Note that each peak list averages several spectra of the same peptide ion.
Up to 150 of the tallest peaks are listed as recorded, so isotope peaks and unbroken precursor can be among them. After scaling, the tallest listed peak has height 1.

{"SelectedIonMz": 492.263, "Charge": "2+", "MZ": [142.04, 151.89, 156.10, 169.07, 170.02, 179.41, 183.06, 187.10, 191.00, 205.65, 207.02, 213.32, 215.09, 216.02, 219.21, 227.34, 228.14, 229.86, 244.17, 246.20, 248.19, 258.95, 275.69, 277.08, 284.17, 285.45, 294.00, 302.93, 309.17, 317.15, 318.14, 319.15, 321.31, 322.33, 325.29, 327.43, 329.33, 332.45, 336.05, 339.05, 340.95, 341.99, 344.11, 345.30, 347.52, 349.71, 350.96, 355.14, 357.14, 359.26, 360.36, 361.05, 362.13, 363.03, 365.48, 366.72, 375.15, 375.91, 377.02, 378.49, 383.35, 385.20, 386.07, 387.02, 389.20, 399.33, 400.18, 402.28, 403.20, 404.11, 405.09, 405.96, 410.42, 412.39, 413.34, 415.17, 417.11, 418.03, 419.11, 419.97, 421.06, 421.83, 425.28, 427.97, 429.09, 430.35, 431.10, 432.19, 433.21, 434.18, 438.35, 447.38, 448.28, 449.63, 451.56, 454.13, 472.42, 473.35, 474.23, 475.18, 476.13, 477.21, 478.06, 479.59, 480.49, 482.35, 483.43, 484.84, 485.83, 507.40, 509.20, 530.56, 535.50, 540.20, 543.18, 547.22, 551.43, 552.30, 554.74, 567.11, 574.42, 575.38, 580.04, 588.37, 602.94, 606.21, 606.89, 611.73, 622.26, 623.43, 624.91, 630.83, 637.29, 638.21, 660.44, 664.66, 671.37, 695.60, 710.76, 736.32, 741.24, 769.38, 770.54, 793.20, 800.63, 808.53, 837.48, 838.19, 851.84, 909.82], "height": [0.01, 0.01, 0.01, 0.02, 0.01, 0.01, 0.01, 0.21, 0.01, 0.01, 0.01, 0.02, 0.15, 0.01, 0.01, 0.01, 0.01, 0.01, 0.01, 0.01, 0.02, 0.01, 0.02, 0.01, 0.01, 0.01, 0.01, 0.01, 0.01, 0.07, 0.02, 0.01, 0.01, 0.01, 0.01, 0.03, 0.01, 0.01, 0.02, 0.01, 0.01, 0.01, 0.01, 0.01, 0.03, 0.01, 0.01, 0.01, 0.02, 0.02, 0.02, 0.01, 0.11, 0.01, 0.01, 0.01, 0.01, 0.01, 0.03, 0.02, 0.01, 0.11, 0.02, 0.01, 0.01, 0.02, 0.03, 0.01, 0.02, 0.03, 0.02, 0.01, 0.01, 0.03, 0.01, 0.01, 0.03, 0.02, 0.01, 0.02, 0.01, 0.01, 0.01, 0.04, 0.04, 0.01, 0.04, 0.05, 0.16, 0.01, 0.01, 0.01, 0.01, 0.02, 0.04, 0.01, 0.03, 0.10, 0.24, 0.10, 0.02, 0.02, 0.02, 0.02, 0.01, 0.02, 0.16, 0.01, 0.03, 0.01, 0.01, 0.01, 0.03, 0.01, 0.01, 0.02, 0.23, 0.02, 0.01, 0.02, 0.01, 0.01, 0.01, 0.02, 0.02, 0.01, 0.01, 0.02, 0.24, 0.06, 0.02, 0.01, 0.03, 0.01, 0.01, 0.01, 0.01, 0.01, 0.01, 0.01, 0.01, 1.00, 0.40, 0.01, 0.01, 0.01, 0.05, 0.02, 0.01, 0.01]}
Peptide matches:
1. DVFAGFVTK 99%
Formula: C47H70N10O13
Monoisotopic mass: 982.5124 Da
Intensity explained: 56%
Bonds covered: 6 of 8
Stretches of unproven order: D1-V2, G5-F6
Annotation:
- a(2), 187.10
- b(2), 215.09
- y(2), 248.19
- b(3), 362.13
- b(3) isotope, 363.03
- y(7)^2+, 385.20
- b(4), 433.21
- b(4) isotope, 434.18
- p-H2O^2+, 483.43
- y(5), 551.43
- y(5) isotope, 552.30
- y(6), 622.26
- y(6) isotope, 623.43
- b(6), 637.29
- b(6) isotope, 638.21
- y(7), 769.38
- y(7) isotope, 770.54
- b(8), 837.48

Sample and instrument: Material from Plasmodium falciparum was analysed. The technique used to fragment the peptides was CID. Expect fragment mass errors of up to 0.5 m/z.